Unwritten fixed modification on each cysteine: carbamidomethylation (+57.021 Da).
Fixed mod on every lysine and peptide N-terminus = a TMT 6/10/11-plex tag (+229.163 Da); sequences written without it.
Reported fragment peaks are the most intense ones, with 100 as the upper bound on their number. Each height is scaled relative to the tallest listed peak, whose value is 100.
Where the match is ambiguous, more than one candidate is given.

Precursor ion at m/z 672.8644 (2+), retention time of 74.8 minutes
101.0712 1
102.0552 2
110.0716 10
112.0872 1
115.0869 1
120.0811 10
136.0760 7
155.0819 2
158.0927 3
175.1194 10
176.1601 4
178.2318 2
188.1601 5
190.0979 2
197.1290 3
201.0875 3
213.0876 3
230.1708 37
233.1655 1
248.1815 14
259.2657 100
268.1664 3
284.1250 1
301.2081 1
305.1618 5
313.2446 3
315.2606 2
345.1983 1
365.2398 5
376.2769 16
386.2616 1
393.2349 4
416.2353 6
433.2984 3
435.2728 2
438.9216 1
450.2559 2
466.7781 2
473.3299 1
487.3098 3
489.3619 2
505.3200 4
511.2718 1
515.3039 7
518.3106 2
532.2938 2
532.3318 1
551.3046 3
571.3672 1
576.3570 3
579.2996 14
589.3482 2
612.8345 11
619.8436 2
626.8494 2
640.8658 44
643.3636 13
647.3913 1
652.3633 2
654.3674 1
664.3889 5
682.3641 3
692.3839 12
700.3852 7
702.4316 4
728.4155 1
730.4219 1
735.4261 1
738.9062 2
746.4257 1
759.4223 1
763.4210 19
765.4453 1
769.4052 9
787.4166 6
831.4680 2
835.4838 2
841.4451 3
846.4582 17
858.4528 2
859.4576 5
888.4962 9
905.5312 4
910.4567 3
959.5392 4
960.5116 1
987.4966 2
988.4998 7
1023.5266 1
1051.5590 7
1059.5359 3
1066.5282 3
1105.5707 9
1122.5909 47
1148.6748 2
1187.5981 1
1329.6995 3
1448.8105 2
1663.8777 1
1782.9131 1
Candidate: YGEIAM[Oxidation]IFR
Probability correct: 99%
Competing matches: -
Modified residues: oxidation on M6 | Formula: C59[13C]4H98N13[15N]O16S | Explained intensity: 37% | Backbone bonds with an ion: 7 of 8 | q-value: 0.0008 | Organism: Bacillus subtilis | Precursor neutral mass: 1343.714 Da
What each peak is: immonium E 102.0552, immonium R-NH3 112.0872, immonium F 120.0811, immonium Y 136.0760, y1-NH3 158.0927, y1 175.1194, intact tag 230.1708, y2-NH3 305.1618, a1 365.2398, b1 393.2349, y3 435.2728, b2 450.2559, y4-CH4SO 518.3106, a3 551.3046, b3 579.2996, y5-CH4SO 589.3482, precursor-CH4SO^2 640.8658, a4 664.3889, b4 692.3839, y6-CH4SO 702.4316, a5 735.4261, b5 763.4210, b6-CH4SO 846.4582, y8-CH4SO 888.4962, b6 910.4567, b7-CH4SO 959.5392

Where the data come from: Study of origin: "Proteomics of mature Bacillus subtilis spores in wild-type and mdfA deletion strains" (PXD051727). The sample is from Bacillus subtilis PY79. Digest: trypsin. Acquisition instrument: Orbitrap Fusion.